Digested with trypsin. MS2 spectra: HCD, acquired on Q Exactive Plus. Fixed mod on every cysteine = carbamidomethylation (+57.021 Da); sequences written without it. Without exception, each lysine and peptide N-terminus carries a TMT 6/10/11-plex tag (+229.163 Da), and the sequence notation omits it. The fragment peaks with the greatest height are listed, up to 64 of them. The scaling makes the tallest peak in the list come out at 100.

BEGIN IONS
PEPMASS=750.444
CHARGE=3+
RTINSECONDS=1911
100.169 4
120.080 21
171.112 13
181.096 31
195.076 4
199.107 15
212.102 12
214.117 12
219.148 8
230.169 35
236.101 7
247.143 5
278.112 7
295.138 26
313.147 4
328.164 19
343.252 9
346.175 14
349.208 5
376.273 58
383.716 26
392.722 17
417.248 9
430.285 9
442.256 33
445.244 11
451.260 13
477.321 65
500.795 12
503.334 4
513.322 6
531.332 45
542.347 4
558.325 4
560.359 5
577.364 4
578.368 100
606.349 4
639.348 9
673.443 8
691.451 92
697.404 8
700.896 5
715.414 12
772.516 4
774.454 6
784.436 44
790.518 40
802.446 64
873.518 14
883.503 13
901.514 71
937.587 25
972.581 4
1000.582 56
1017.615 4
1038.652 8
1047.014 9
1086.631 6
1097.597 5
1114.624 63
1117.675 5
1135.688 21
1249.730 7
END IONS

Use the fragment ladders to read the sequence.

The precursor's neutral mass is 2248.310 Da, given m/z 750.444 and charge 3+.

y series read C-terminus first; origin at water plus a proton (19.018):
y1 376.273: +357.255 = K(+229.16)
y2 477.321: +101.048 = T
y3 578.368: +101.047 = T
y4 691.451: +113.083 = L/I
y5 790.518: +99.067 = V
y6 937.587: +147.069 = F
y8 1135.688: +198.101 = a gap that could be P + T
y9 1249.730: +114.042 = N
Remainder from the last y ion to MH+: 999.59 = a gap of unknown composition

Reading the b ions from the N-terminus, with a proton (1.007) as the start:
b1 343.252: +342.245 = L/I with the terminal +229.16
b2 430.285: +87.033 = S
b3 531.332: +101.047 = T
b5 715.414: +184.082 = a gap that could be P + S
b6 802.446: +87.032 = S
b7 901.514: +99.068 = V
b8 1000.582: +99.068 = V
b9 1114.624: +114.042 = N

That gives LST[184.082 Da]SVVN[198.101 Da]FVLTTK; these steps do not settle the rest. L stands for leucine or isoleucine, which have the same mass.

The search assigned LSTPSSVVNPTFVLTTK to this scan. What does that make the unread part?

- PS: calculated 184.085, observed 184.082
- PT: calculated 198.100, observed 198.101
Total: 2248.308 Da calculated, 2248.310 Da from the precursor.

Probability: 0.99
Annotation:
* 578.368 = y3
* 691.451 = y4
* 901.514 = b7
* 477.321 = y2
* 802.446 = b6
* 1114.624 = b9
* 376.273 = y1
* 1000.582 = b8
* 531.332 = b3
* 784.436 = b6-H2O
* 790.518 = y5
* 230.169 = cleaved tag
* 181.096 = int(TP-H2O)
* 295.138 = int(NPT-H2O)
* 937.587 = y6
* 1135.688 = y8
* 120.080 = F immonium
* 328.164 = int(PTF-H2O)
* 199.107 = int(TP)
* 873.518 = a7
* 346.175 = int(PTF)
* 883.503 = b7-H2O
* 171.112 = int(TP-CO)
* 214.117 = int(VN)
* 212.102 = int(NP)
* 715.414 = b5
* 445.244 = int(PTFV)
* 430.285 = b2
* 343.252 = b1
* 697.404 = b5-H2O
* 673.443 = y4-H2O
* 219.148 = int(FV-CO)
* 1249.730 = y9
* 513.322 = b3-H2O
* 774.454 = a6
* 1086.631 = a9
* 247.143 = int(FV)
* 1117.675 = y8-H2O
* 1097.597 = b9-NH3
* 560.359 = y3-H2O
* 972.581 = a8
* 503.334 = a3
* 772.516 = y5-H2O
* 313.147 = int(NPT)
* 558.325 = int(PTFVL)